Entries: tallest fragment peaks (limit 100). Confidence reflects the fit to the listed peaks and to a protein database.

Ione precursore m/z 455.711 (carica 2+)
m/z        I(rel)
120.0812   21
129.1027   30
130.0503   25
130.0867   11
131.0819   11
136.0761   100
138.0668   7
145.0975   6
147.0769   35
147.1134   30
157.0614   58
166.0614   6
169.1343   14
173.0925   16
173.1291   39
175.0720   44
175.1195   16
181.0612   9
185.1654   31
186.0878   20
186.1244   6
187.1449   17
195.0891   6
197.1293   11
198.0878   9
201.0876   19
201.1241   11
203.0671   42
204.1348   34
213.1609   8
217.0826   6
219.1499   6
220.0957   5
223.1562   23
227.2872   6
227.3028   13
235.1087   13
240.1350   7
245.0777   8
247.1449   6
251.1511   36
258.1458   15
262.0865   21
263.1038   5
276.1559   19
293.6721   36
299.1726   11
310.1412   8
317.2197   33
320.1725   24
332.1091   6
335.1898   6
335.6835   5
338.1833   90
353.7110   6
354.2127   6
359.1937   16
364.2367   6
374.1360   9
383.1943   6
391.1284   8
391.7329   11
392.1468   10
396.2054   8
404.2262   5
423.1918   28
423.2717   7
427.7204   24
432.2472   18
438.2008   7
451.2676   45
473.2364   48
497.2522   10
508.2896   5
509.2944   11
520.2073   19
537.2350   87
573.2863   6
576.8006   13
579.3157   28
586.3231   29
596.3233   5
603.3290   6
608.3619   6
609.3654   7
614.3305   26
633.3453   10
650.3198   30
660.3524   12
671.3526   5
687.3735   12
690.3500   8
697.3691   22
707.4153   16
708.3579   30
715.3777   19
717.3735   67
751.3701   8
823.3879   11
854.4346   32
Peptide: SDEFDLGK (confidence 99%)
Formula: C39H59N9O16; Calculated monoisotopic mass: 909.4080 Da; Matched intensity: 18%
Marked peaks:
147.1134: y1
204.1348: y2
317.2197: y3
432.2472: y4
579.3157: y5
708.3579: y6
823.3879: y7
203.0671: b2
332.1091: b3
129.1027: y1-H2O
130.0867: y1-NH3
186.1244: y2-H2O
690.3500: y6-H2O
175.0720: a2
120.0812: F immonium

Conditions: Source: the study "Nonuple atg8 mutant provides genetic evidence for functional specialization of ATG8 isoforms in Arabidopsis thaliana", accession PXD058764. This one is from Arabidopsis thaliana. Seedlings in ½ MS or nitrogen-free ½ MS overnight, 50 µM biotin 1 h; streptavidin pull-down, on-bead trypsin digestion; nanoLC C18 120 min gradient, Orbitrap Exploris 480 DDA with FAIMS (CV −45/−60/−75 V). The protease here was trypsin. Recorded with HCD fragmentation (instrument: Orbitrap Exploris 480).